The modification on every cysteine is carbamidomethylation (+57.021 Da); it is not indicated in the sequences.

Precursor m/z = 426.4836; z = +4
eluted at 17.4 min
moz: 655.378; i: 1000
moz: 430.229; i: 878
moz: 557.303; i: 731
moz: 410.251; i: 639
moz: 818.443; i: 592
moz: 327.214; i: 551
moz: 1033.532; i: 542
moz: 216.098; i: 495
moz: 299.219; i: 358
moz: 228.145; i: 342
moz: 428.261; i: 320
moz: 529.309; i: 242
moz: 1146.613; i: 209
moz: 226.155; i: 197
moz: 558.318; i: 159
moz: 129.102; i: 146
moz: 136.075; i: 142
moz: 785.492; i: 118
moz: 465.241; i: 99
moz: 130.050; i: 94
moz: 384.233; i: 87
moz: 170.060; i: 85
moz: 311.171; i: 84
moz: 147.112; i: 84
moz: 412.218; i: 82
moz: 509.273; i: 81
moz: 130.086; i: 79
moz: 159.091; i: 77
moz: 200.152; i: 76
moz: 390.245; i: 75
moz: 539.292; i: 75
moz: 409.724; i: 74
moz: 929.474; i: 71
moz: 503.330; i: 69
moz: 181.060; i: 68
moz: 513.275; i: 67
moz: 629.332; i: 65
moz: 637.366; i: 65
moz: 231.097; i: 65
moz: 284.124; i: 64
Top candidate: RAVTELSQYPKPGEK 0.99
Formula: C75H123N21O24 | Explained intensity: 91% | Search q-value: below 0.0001
Peak assignments:
147.112,y1
430.229,y4
558.318,y5
655.378,y6
818.443,y7
409.724,y7^2+
1033.532,y9
1146.613,y10
228.145,b2
327.214,b3
428.261,b4
557.303,b5
129.102,y1-H2O
130.086,y1-NH3
412.218,y4-H2O
637.366,y6-H2O
929.474,y8-NH3
465.241,y8-NH3^2+
629.332,y11-H2O^2+
410.251,b4-H2O
539.292,b5-H2O
200.152,a2
299.219,a3
529.309,a5
216.098,SQ internal
226.155,PK internal
231.097,TE internal
284.124,PGE internal
509.273,PKPGE internal
136.075,Y immonium

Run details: The sample analysed here came from Sordaria macrospora. The sample: strain: R19027 (wild type); genotype: wild type; genome: PRJNA391581; material: mycelium; time: 7 days; medium: BMM liquid medium; method: trypsin digestion, pH 8. The enzyme used for digestion was trypsin.